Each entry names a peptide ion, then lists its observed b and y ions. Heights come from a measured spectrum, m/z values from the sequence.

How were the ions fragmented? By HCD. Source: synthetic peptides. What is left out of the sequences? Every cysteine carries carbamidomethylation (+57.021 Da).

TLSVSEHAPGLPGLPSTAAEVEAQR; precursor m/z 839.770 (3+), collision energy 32
BEGIN PEAKS
1158.575 [1.000] = y11+
825.410 [0.503] = b8+
1092.568 [0.398] = b11+
802.405 [0.335] = y7+
974.490 [0.251] = y9+
1359.727 [0.149] = b14+
175.119 [0.147] = y1+
873.442 [0.141] = y8+
1061.522 [0.138] = y10+
579.791 [0.136] = y11++
731.368 [0.136] = y6+
979.484 [0.118] = b10+
1246.643 [0.117] = b13+
602.326 [0.098] = y5+
374.215 [0.076] = y3+
END PEAKS

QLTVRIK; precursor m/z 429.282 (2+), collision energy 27
BEGIN PEAKS
616.414 [1.000] = y5+
356.229 [0.276] = b6++
416.298 [0.249] = y3+
308.711 [0.214] = y5++
515.366 [0.206] = y4+
147.113 [0.122] = y1+
729.498 [0.114] = y6+
242.150 [0.108] = b2+
260.197 [0.050] = y2+
365.253 [0.041] = y6++
711.451 [0.037] = b6+
299.687 [0.018] = b5++
343.198 [0.016] = b3+
258.187 [0.014] = y4++
END PEAKS

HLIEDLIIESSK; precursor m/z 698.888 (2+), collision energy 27
BEGIN PEAKS
251.150 [1.000] = b2+
1146.625 [0.693] = y10+
1033.541 [0.208] = y9+
1259.709 [0.164] = y11+
364.234 [0.160] = b3+
321.177 [0.150] = y3+
834.472 [0.127] = b7+
450.219 [0.125] = y4+
563.304 [0.109] = y5+
721.388 [0.089] = b6+
789.472 [0.071] = y7+
904.499 [0.068] = y8+
608.304 [0.067] = b5+
234.145 [0.063] = y2+
947.556 [0.063] = b8+
493.277 [0.055] = b4+
676.388 [0.052] = y6+
1076.599 [0.051] = b9+
147.113 [0.047] = y1+
474.282 [0.024] = b8++
1163.631 [0.017] = b10+
417.740 [0.014] = b7++
538.803 [0.010] = b9++
630.358 [0.006] = y11++
1250.663 [0.005] = b11+
582.319 [0.005] = b10++
573.816 [0.004] = y10++
END PEAKS

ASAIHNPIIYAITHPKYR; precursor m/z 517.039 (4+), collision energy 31
BEGIN PEAKS
574.814 [1.000] = y9++
631.356 [0.962] = y10++
563.330 [0.662] = y4+
594.299 [0.603] = b6+
493.283 [0.592] = y8++
801.437 [0.368] = y6+
700.389 [0.297] = y5+
457.764 [0.277] = y7++
804.436 [0.248] = b8+
736.425 [0.222] = y12++
691.352 [0.196] = b7+
159.076 [0.178] = b2+
665.371 [0.176] = y17+++
636.360 [0.166] = y16+++
401.222 [0.162] = y6++
175.119 [0.153] = y1+
985.558 [0.150] = y8+
350.698 [0.129] = y5++
346.180 [0.124] = b7++
914.521 [0.124] = y7+
793.446 [0.097] = y13++
480.257 [0.085] = b5+
917.520 [0.082] = b9+
297.653 [0.072] = b6++
230.114 [0.068] = b3+
402.722 [0.056] = b8++
383.545 [0.052] = y9+++
1148.621 [0.051] = y9+
632.856 [0.051] = b12++
576.314 [0.044] = b11++
861.976 [0.042] = y14++
343.198 [0.038] = b4+
918.518 [0.037] = y15++
612.681 [0.035] = y15+++
338.182 [0.033] = y2+
282.169 [0.031] = y4++
687.898 [0.026] = y11++
466.277 [0.026] = y3+
631.012 [0.026] = b17+++
491.286 [0.022] = y12+++
683.380 [0.020] = b13++
529.300 [0.017] = y13+++
1261.705 [0.015] = y10+
END PEAKS

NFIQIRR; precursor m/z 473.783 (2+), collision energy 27
BEGIN PEAKS
175.119 [1.000] = y1+
262.119 [0.738] = b2+
772.446 [0.578] = b6+
375.203 [0.295] = b3+
572.363 [0.259] = y4+
343.227 [0.254] = y5++
685.447 [0.249] = y5+
416.761 [0.245] = y6++
331.220 [0.210] = y2+
444.304 [0.078] = y3+
616.345 [0.071] = b5+
503.261 [0.061] = b4+
END PEAKS

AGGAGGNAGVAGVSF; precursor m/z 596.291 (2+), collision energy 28
BEGIN PEAKS
253.118 [1.000] = y2+
166.086 [0.611] = y1+
840.396 [0.194] = b12+
939.464 [0.168] = b13+
712.337 [0.113] = b10+
783.374 [0.070] = b11+
257.124 [0.047] = b4+
186.087 [0.046] = b3+
480.245 [0.040] = y5+
556.247 [0.031] = b8+
485.210 [0.030] = b7+
636.335 [0.025] = y7+
352.187 [0.021] = y3+
613.269 [0.020] = b9+
409.208 [0.017] = y4+
371.167 [0.016] = b6+
579.314 [0.016] = y6+
314.146 [0.016] = b5+
129.066 [0.011] = b2+
END PEAKS

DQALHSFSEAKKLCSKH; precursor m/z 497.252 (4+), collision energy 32
BEGIN PEAKS
156.077 [1.000] = y1+
520.265 [0.381] = y13+++
581.638 [0.301] = y15+++
244.093 [0.237] = b2+
711.364 [0.213] = y12++
594.314 [0.143] = y10++
486.276 [0.138] = y8++
557.959 [0.124] = y14+++
644.318 [0.079] = y5+
667.848 [0.073] = y11++
772.413 [0.064] = y6+
550.798 [0.063] = y9++
315.130 [0.062] = b3+
779.893 [0.062] = y13++
284.172 [0.056] = y2+
324.520 [0.051] = y8+++
386.710 [0.045] = y6++
531.234 [0.044] = y4+
396.545 [0.035] = y10+++
565.273 [0.028] = b5+
450.758 [0.027] = y7++
474.578 [0.024] = y12+++
624.325 [0.018] = y16+++
283.140 [0.015] = b5++
371.204 [0.014] = y3+
445.568 [0.012] = y11+++
322.663 [0.010] = y5++
448.230 [0.009] = b12+++
END PEAKS

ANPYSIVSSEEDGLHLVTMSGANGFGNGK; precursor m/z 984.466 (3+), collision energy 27
BEGIN PEAKS
1153.540 [1.000] = y23++
1104.005 [0.957] = y22++
1253.598 [0.640] = y25++
1140.510 [0.376] = y12+
1210.082 [0.326] = y24++
186.087 [0.319] = b2+
1383.656 [0.274] = y27++
1060.489 [0.249] = y21++
908.422 [0.219] = y10+
821.390 [0.187] = y9+
745.364 [0.179] = y15++
745.388 [0.179] = b7+
1239.579 [0.171] = y13+
1352.663 [0.152] = y14+
1016.973 [0.136] = y20++
764.369 [0.130] = y8+
1039.463 [0.125] = y11+
375.199 [0.119] = y4+
1335.129 [0.110] = y26++
446.203 [0.104] = b4+
283.140 [0.102] = b3+
646.320 [0.100] = b6+
579.289 [0.093] = y6+
533.235 [0.091] = b5+
952.452 [0.087] = y19++
830.417 [0.081] = y17++
1489.722 [0.078] = y15+
693.331 [0.074] = y7+
204.134 [0.049] = y2+
522.267 [0.041] = y5+
1659.827 [0.041] = y17+
887.931 [0.038] = y18++
318.177 [0.037] = y3+
END PEAKS

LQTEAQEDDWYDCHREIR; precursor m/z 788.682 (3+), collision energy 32
BEGIN PEAKS
1061.948 [1.000] = y16++
242.150 [0.483] = b2+
667.807 [0.414] = y9++
946.903 [0.406] = y14++
1011.424 [0.257] = y15++
725.320 [0.234] = y10++
847.355 [0.208] = y12++
911.384 [0.172] = y13++
870.436 [0.152] = y6+
782.833 [0.129] = y11++
288.203 [0.126] = y2+
435.722 [0.125] = y6++
175.119 [0.094] = y1+
343.198 [0.080] = b3+
574.767 [0.031] = y8++
1125.977 [0.027] = y17++
417.246 [0.022] = y3+
472.240 [0.018] = b4+
493.235 [0.013] = y7++
1334.606 [0.013] = y9+
710.406 [0.006] = y5+
355.706 [0.006] = y5++
END PEAKS

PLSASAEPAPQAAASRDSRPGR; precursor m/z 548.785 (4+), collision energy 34
BEGIN PEAKS
768.903 [1.000] = y15++
286.667 [0.633] = y5++
684.858 [0.452] = y13++
512.938 [0.416] = y15+++
456.908 [0.387] = y13+++
211.144 [0.219] = b2+
656.325 [0.204] = b7+
661.331 [0.134] = y20+++
833.424 [0.110] = y16++
608.642 [0.104] = y18+++
912.459 [0.103] = y18++
298.176 [0.101] = b3+
572.302 [0.090] = y11++
720.377 [0.076] = y14++
636.332 [0.074] = y12++
329.193 [0.072] = y3+
632.321 [0.070] = y19+++
527.282 [0.069] = b6+
868.943 [0.061] = y17++
824.415 [0.060] = b9+
175.119 [0.058] = y1+
579.631 [0.052] = y17+++
369.213 [0.050] = b4+
480.587 [0.044] = y14+++
555.952 [0.033] = y16+++
699.026 [0.033] = y21+++
991.494 [0.029] = y20++
456.245 [0.022] = b5+
END PEAKS